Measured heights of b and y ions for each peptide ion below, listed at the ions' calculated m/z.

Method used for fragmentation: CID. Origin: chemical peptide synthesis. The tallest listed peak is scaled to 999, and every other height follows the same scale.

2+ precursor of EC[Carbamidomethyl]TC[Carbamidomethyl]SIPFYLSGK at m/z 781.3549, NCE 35
290.081 [10] b2+
291.166 [30] y3+
404.250 [40] y4+
567.314 [40] y5+
586.294 [10] y10++
636.818 [20] y11++
714.382 [20] y6+
751.275 [70] b6+
811.435 [999] y7+
924.519 [70] y8+
1011.551 [80] y9+
1171.582 [50] y10+
1271.543 [20] b10+
1272.629 [60] y11+

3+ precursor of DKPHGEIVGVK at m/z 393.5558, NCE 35
147.113 [120] y1+
201.639 [30] y4++
239.624 [170] b4++
244.129 [30] b2+
246.181 [20] y2+
258.181 [10] y5++
268.135 [40] b5++
303.203 [150] y3+
332.656 [100] b6++
341.182 [10] b3+
351.213 [50] y7++
402.271 [190] y4+
419.743 [170] y8++
438.732 [80] b8++
467.243 [180] b9++
468.269 [999] y9++
478.241 [80] b4+
515.355 [180] y5+
516.777 [190] b10++
532.317 [60] y10++
535.262 [10] b5+
644.398 [40] y6+
664.305 [20] b6+
701.419 [240] y7+
777.389 [20] b7+
838.478 [10] y8+
933.479 [60] b9+
935.531 [10] y9+

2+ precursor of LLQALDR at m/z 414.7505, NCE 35
175.119 [30] y1+
227.175 [440] b2+
237.637 [10] y4++
290.146 [70] y2+
301.666 [300] y5++
355.234 [210] b3+
358.208 [100] y6++
403.230 [190] y3+
426.271 [50] b4+
474.267 [410] y4+
539.355 [50] b5+
602.326 [999] y5+
654.382 [20] b6+
715.410 [30] y6+

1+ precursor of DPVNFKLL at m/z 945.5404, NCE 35
373.281 [30] y3+
426.198 [40] b4+
520.349 [20] y4+
573.267 [230] b5+
634.392 [80] y5+
701.362 [150] b6+
733.461 [20] y6+
814.446 [480] b7+
830.513 [999] y7+

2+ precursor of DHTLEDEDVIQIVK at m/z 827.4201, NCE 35
246.181 [40] y2+
253.093 [290] b2+
354.141 [200] b3+
359.265 [100] y3+
467.225 [110] b4+
487.324 [230] y4+
527.720 [20] b9++
584.262 [50] b10++
596.267 [250] b5+
600.408 [220] y5+
648.291 [120] b11++
699.476 [260] y6+
701.377 [30] y12++
704.833 [170] b12++
711.294 [230] b6+
754.367 [70] b13++
769.907 [529] y13++
814.503 [170] y7+
840.337 [100] b7+
943.546 [450] y8+
955.364 [220] b8+
1054.432 [350] b9+
1058.573 [749] y9+
1167.516 [380] b10+
1187.615 [999] y10+
1295.575 [240] b11+
1300.699 [959] y11+
1401.747 [959] y12+
1408.659 [230] b12+
1507.728 [150] b13+

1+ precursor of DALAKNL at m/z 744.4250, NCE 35
246.145 [30] y2+
300.155 [649] b3+
371.193 [899] b4+
374.240 [330] y3+
445.277 [250] y4+
499.287 [340] b5+
558.361 [170] y5+
613.330 [999] b6+
629.398 [480] y6+

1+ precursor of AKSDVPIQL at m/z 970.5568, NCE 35
373.245 [20] y3+
402.198 [20] b4+
470.297 [999] y4+
501.267 [400] b5+
569.366 [220] y5+
598.320 [30] b6+
711.404 [340] b7+
771.425 [20] y7+
839.462 [649] b8+
899.520 [20] y8+

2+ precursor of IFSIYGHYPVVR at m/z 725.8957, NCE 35
261.160 [100] b2+
274.187 [20] y2+
348.192 [120] b3+
373.256 [10] y3+
385.719 [70] y6++
409.713 [20] b7++
414.230 [60] y7++
461.276 [30] b4+
470.309 [519] y4+
495.761 [160] y8++
539.771 [20] b9++
552.303 [170] y9++
589.306 [30] b10++
595.819 [929] y10++
624.339 [40] b5+
633.372 [480] y5+
669.354 [380] y11++
681.361 [90] b6+
770.431 [400] y6+
818.420 [190] b7+
827.452 [939] y7+
981.483 [300] b8+
990.516 [999] y8+
1078.536 [20] b9+
1103.600 [90] y9+
1177.604 [60] b10+
1190.632 [280] y10+
1276.672 [150] b11+
1337.700 [20] y11+

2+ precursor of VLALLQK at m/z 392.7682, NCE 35
147.113 [20] y1+
213.160 [350] b2+
275.171 [10] y2+
284.197 [60] b3+
343.234 [10] y6++
501.340 [70] y4+
510.365 [10] b5+
572.377 [999] y5+
638.424 [20] b6+
685.461 [80] y6+

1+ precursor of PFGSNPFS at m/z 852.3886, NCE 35
245.128 [34] b2+
253.118 [23] y2+
302.150 [92] b3+
350.171 [379] y3+
389.182 [69] b4+
464.214 [184] y4+
503.225 [999] b5+
551.246 [34] y5+
600.278 [126] b6+
608.267 [126] y6+
747.346 [827] b7+
755.336 [184] y7+

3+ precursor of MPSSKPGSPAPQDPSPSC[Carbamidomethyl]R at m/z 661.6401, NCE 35
229.101 [10] b2+
352.163 [100] y6++
403.165 [10] b4+
409.677 [10] y7++
435.213 [10] b9++
470.731 [60] b10++
519.234 [130] y4+
522.232 [999] y9++
531.260 [100] b5+
557.751 [20] y10++
583.287 [90] b12++
606.266 [130] y5+
640.801 [969] b13++
649.793 [130] y12++
678.304 [20] y13++
685.334 [20] b7+
703.319 [849] y6+
726.830 [230] y14++
732.843 [30] b15++
772.366 [60] b8+
790.878 [40] y15++
818.346 [220] y7+
834.394 [60] y16++
869.419 [50] b9+
877.910 [300] y17++
904.901 [30] b18++
926.436 [490] y18++
940.456 [470] b10+
946.405 [50] y8+
1043.458 [100] y9+
1165.567 [10] b12+
1280.594 [50] b13+

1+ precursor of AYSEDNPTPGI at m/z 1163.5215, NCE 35
484.277 [220] y5+
566.209 [10] b5+
598.320 [70] y6+
680.252 [100] b6+
842.389 [140] y8+
878.353 [999] b8+
929.421 [150] y9+
975.405 [20] b9+
1032.427 [160] b10+
1092.484 [10] y10+

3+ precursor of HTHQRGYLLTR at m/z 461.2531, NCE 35
175.119 [59] y1+
239.114 [59] b2+
276.167 [118] y2+
333.203 [59] y5++
361.713 [235] y6++
439.764 [999] y7++
440.712 [353] b7++
503.793 [118] y8++
504.231 [59] b4+
553.796 [118] b9++
572.323 [470] y9++
622.847 [294] y10++
660.332 [59] b5+
665.398 [118] y5+
722.420 [59] y6+

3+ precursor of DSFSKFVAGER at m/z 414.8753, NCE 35
175.119 [80] y1+
203.066 [90] b2+
216.614 [110] y4++
266.148 [40] y5++
304.162 [40] y2+
339.682 [20] y6++
350.135 [20] b3+
356.669 [20] b6++
361.183 [290] y3+
403.730 [40] y7++
406.203 [20] b7++
432.220 [470] y4+
437.167 [20] b4+
441.721 [100] b8++
447.246 [370] y8++
470.232 [10] b9++
520.780 [999] y9++
531.289 [30] y5+
565.262 [30] b5+
712.330 [90] b6+
811.398 [40] b7+